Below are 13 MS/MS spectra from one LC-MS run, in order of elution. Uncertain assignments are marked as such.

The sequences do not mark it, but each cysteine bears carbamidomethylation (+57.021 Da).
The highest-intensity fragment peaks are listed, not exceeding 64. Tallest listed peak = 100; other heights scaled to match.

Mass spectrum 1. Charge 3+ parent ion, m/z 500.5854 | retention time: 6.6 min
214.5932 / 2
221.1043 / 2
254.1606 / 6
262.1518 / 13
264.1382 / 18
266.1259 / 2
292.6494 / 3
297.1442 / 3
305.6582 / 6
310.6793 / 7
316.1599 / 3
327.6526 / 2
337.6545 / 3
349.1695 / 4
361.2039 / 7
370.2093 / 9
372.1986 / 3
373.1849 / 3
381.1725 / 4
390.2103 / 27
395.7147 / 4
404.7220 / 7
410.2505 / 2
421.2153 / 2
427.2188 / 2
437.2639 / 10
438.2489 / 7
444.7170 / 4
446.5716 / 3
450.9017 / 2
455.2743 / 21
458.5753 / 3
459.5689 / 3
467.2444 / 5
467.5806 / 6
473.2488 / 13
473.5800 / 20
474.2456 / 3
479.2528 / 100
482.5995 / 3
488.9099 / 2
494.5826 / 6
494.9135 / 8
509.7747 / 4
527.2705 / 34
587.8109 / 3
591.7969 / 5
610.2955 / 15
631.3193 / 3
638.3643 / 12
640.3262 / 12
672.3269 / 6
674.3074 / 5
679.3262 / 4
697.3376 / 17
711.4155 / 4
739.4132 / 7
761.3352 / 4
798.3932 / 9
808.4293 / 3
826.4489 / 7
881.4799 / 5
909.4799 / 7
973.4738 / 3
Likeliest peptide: RPPSK[+72.0211]TSM[+15.9949]HQSR
P(correct): 90%
Labelled peaks:
  479.2528 precursor-CH4SO^3+
  527.2705 y4
  390.2103 y3
  264.1382 y4^2+
  697.3376 y6-CH4SO
  262.1518 y2
  638.3643 b5
  640.3262 y11-CH4SO^2+
  798.3932 y7-CH4SO
  370.2093 b6^2+
  494.9135 precursor-NH3^3+
  909.4799 b8-CH4SO
  739.4132 b6
  438.2489 b4
  404.7220 b7-H2O^2+
  826.4489 b7
  310.6793 b5-H2O^2+
  361.2039 b6-H2O^2+
  305.6582 y5-CH4SO^2+
  494.5826 precursor-H2O^3+
  254.1606 b2
  672.3269 y11^2+
  674.3074 y5
  761.3352 y6
  381.1725 y6^2+
  711.4155 a6
  372.1986 y3-H2O
  973.4738 b8
  373.1849 y3-NH3
  337.6545 y5^2+
  808.4293 b7-H2O
  421.2153 b4-NH3
  410.2505 a4

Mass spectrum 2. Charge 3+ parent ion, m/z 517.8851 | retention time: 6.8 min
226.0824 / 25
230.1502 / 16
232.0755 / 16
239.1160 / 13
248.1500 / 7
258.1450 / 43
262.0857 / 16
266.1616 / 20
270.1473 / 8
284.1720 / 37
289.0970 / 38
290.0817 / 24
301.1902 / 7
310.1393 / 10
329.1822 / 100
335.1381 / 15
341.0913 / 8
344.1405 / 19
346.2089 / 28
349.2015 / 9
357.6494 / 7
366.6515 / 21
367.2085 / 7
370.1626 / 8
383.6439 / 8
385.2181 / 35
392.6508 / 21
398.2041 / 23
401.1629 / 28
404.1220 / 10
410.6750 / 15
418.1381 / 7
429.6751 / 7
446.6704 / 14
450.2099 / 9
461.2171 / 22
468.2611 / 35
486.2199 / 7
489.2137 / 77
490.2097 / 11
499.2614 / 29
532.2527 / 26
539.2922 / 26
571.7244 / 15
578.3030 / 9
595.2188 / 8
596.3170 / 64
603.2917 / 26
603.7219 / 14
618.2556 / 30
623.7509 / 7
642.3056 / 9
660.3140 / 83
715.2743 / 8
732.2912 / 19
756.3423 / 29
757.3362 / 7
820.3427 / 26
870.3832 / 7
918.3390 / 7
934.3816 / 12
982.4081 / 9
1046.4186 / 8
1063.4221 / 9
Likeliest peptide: K[+72.0211]GACENCGAM[+15.9949]THK
P(correct): 90%
Labelled peaks:
  329.1822 b3
  660.3140 y6
  489.2137 b4
  596.3170 y6-CH4SO
  258.1450 b2
  289.0970 internal GAC
  284.1720 y2
  385.2181 y3
  618.2556 b5
  756.3423 y7-CH4SO
  539.2922 y5-CH4SO
  820.3427 y7
  603.2917 y5
  532.2527 y4
  290.0817 internal CE
  461.2171 a4
  366.6515 b6^2+
  266.1616 y2-H2O
  732.2912 b6
  232.0755 internal AC
  262.0857 internal CE-CO
  230.1502 a2
  410.6750 y7^2+
  446.6704 b7^2+
  603.7219 y10-NH3^2+
  239.1160 internal TH
  934.3816 y8
  404.1220 internal CEN
  642.3056 y6-H2O
  1063.4221 y9
  715.2743 b6-NH3
  870.3832 y8-CH4SO
  301.1902 a3
  367.2085 y3-H2O
  418.1381 internal GACE
  357.6494 b6-H2O^2+

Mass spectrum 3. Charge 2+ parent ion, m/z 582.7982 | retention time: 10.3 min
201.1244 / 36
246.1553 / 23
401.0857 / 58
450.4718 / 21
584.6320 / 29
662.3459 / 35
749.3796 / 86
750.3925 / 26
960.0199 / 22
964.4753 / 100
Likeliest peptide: SLSQSSK[+72.0211]EAR
P(correct): 40%
Labelled peaks:
  964.4753 y8
  749.3796 y6
  201.1244 b2
  662.3459 y5
  246.1553 y2

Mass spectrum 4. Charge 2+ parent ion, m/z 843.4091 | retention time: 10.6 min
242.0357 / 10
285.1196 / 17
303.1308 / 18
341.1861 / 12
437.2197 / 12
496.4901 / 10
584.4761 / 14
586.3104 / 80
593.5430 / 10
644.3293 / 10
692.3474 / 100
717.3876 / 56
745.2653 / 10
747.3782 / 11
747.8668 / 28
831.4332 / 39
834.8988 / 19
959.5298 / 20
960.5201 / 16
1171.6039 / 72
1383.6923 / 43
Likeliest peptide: SSQPDPDKNPASSK[+72.0211]R
P(correct): 35%
Labelled peaks:
  692.3474 y12^2+
  586.3104 y10^2+
  1171.6039 y10
  717.3876 y6
  1383.6923 y12
  831.4332 y7
  747.8668 y13-NH3^2+
  959.5298 y8
  834.8988 precursor-NH3^2+
  303.1308 b3
  285.1196 b3-H2O
  747.3782 y13-H2O^2+

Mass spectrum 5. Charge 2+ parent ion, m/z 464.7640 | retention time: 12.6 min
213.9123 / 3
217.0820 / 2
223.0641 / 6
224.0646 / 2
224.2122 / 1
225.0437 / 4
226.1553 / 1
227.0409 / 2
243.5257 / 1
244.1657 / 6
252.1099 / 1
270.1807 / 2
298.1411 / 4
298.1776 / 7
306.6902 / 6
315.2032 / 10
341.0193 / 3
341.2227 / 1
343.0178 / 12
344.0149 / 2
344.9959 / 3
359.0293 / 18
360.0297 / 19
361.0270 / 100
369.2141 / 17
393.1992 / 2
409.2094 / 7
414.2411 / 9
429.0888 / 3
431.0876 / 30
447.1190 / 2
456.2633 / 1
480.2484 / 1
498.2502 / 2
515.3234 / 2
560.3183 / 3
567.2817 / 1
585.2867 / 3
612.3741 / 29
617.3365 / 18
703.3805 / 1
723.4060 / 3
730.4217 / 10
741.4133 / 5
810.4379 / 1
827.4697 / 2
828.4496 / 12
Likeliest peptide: VSEPK[+72.0211]APK as its M+1 isotope
P(correct): 90%
Labelled peaks:
  612.3741 y5
  369.2141 internal PK[+72.0211]A
  828.4496 y7
  315.2032 y3
  298.1776 y3-NH3
  244.1657 y2
  306.6902 y5^2+
  741.4133 y6
  298.1411 b3-H2O
  723.4060 y6-H2O
  515.3234 y4
  226.1553 y2-H2O
  810.4379 y7-H2O

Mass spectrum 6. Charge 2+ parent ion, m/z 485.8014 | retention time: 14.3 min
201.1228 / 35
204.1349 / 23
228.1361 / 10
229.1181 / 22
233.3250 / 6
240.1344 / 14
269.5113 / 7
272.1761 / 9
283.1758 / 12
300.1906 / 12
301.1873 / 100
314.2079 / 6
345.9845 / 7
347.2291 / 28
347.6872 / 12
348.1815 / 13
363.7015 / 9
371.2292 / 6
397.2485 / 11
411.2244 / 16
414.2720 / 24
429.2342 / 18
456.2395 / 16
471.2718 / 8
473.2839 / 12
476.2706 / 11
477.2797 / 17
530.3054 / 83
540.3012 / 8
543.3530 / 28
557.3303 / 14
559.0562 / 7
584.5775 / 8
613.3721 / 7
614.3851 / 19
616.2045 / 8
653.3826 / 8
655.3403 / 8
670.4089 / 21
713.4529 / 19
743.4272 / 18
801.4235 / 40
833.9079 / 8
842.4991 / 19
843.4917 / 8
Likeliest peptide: KEVK[+72.0211]LPGK
P(correct): 75%
Labelled peaks:
  301.1873 y3
  414.2720 y4
  204.1349 y2
  670.4089 b5
  713.4529 y6
  614.3851 y5
  842.4991 y7
  429.2342 internal EVK[+72.0211]
  411.2244 internal EVK[+72.0211]-H2O
  557.3303 b4
  240.1344 b2-H2O
  283.1758 y3-H2O
  397.2485 y4-NH3
  653.3826 b5-NH3
  540.3012 b4-NH3

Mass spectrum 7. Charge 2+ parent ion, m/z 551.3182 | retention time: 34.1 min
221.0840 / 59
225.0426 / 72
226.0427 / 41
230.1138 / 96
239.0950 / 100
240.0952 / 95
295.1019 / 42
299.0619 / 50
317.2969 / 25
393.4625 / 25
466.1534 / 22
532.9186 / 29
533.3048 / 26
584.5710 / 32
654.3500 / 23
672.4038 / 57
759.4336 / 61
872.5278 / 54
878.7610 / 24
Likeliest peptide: TQLSPSIK[+72.0211]R
P(correct): 40%
Labelled peaks:
  230.1138 b2
  759.4336 y6
  672.4038 y5
  872.5278 y7

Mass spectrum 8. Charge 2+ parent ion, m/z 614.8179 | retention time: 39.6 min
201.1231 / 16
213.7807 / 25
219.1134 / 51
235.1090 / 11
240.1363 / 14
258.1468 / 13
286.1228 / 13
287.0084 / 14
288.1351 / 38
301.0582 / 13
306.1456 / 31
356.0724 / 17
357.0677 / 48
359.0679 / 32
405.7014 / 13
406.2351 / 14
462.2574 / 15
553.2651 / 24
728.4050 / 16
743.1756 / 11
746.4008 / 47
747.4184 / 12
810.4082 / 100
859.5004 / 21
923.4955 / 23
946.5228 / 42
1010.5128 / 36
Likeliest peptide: AFSIGK[+72.0211]M[+15.9949]STAK
P(correct): 90%
Labelled peaks:
  810.4082 y7
  219.1134 b2
  946.5228 y9-CH4SO
  288.1351 b3-H2O
  1010.5128 y9
  306.1456 b3
  553.2651 y5
  923.4955 y8
  201.1231 y2-NH3
  406.2351 y4
  258.1468 internal GK[+72.0211]
  405.7014 y7^2+
  235.1090 internal FS

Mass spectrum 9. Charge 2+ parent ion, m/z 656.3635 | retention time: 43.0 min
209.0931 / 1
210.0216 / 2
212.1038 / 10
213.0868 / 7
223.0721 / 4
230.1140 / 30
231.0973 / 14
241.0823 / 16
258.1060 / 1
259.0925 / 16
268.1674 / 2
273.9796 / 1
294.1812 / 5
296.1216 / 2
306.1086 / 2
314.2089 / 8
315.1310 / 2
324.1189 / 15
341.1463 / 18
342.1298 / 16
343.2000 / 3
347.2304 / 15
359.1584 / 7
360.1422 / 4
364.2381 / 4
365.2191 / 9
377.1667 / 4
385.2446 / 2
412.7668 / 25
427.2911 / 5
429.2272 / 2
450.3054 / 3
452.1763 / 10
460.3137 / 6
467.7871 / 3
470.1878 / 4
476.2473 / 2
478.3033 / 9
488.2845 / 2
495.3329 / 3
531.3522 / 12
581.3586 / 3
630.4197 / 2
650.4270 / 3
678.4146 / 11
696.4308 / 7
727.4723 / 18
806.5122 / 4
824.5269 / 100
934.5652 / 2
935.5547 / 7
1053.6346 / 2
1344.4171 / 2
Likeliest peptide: EETQPPVALK[+72.0211]K
P(correct): 90%
Labelled peaks:
  824.5269 y7
  230.1140 internal TQ
  412.7668 y7^2+
  727.4723 y6
  341.1463 internal ETQ-H2O
  259.0925 b2
  241.0823 b2-H2O
  342.1298 b3-H2O
  347.2304 y2
  231.0973 a2
  531.3522 y4
  212.1038 internal TQ-H2O
  365.2191 internal PPVA
  478.3033 internal PPVAL
  314.2089 internal LK[+72.0211]
  359.1584 internal ETQ
  935.5547 y8-NH3
  460.3137 y3
  294.1812 internal PPV
  364.2381 y6^2+
  470.1878 b4-H2O
  360.1422 b3
  630.4197 y5
  268.1674 internal PVA
  1053.6346 y9
  385.2446 internal ALK[+72.0211]

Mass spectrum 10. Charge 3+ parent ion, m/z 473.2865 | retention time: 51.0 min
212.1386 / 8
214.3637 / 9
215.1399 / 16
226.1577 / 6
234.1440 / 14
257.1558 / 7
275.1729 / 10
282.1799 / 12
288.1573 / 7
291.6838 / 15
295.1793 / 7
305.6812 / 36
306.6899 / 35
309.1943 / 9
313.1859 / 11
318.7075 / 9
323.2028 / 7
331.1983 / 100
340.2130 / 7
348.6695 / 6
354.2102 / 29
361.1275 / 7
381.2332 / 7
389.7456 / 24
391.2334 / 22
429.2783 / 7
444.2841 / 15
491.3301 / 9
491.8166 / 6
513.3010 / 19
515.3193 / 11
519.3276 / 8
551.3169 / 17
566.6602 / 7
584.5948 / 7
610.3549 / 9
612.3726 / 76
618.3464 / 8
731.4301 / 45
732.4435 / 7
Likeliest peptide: SK[+72.0211]KPPPVPALPSK
P(correct): 80%
Other possibilities: SKK[+72.0211]PPPVPALPSK [10%]
Positional isomers that this scan does not fully resolve.
Labelled peaks (top candidate):
  331.1983 y3
  612.3726 y6
  305.6812 b5^2+
  306.6899 y6^2+
  354.2102 b6^2+
  391.2334 internal PPPV
  513.3010 b4
  444.2841 y4
  234.1440 y2
  282.1799 internal PAL
  313.1859 y3-H2O
  515.3193 y5
  610.3549 b5
  288.1573 b2
  257.1558 b4^2+
  226.1577 internal KP

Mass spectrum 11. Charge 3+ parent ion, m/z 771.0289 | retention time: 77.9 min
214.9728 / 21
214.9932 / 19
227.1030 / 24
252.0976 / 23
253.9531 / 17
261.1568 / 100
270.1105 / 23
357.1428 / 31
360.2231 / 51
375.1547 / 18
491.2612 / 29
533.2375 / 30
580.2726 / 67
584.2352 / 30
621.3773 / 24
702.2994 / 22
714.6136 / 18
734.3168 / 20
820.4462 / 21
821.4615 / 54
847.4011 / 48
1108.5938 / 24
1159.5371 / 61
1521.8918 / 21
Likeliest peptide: NK[+72.0211]M[+15.9949]ASNIFGTPEENQASWAK
P(correct): 35%
Labelled peaks:
  580.2726 y10^2+
  1159.5371 y10
  847.4011 b7
  533.2375 b4
  491.2612 y4
  734.3168 b6

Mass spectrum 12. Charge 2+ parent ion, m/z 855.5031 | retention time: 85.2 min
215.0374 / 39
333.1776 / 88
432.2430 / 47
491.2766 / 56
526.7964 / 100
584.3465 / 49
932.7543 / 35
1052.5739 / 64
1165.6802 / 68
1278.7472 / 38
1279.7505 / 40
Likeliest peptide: unknown

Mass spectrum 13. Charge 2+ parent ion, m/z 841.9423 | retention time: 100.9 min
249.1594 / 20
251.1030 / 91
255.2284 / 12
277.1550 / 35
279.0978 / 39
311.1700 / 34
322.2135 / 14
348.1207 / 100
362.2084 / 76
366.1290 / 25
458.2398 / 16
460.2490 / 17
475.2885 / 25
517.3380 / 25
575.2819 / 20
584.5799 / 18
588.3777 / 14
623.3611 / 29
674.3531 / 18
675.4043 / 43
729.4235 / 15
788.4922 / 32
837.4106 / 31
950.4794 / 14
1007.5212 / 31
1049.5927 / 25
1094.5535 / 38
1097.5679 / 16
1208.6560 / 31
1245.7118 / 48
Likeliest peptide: DYSAPVNFISAGLK[+72.0211]K as its M+1 isotope
P(correct): 35%
Labelled peaks:
  348.1207 b3-H2O
  251.1030 a2
  1245.7118 y11
  675.4043 y6
  279.0978 b2
  311.1700 internal PVN
  788.4922 y7
  623.3611 y11^2+
  366.1290 b3
  1049.5927 y9
  517.3380 y4
  458.2398 internal PVNF
  588.3777 y5

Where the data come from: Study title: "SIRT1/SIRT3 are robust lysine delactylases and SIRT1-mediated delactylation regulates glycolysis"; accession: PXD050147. The material is from Homo sapiens. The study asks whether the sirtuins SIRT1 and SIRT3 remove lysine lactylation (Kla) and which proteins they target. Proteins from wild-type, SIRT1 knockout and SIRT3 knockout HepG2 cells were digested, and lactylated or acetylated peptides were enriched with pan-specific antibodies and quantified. HepG2 cell lysates were digested in solution with trypsin. Peptides were enriched with pan anti-Kla or pan anti-Kac antibody beads in NETN buffer, eluted with 0.1% TFA, and analysed label-free on a Q Exactive HF. The sample: strain: HepG2; material: cells; health: hepatoblastoma; genotype: wild type; extract: lysine lactylation peptide enrichment (pan anti-Kla). Protease for the digest: trypsin. MS/MS on Q Exactive HF, fragmentation by HCD.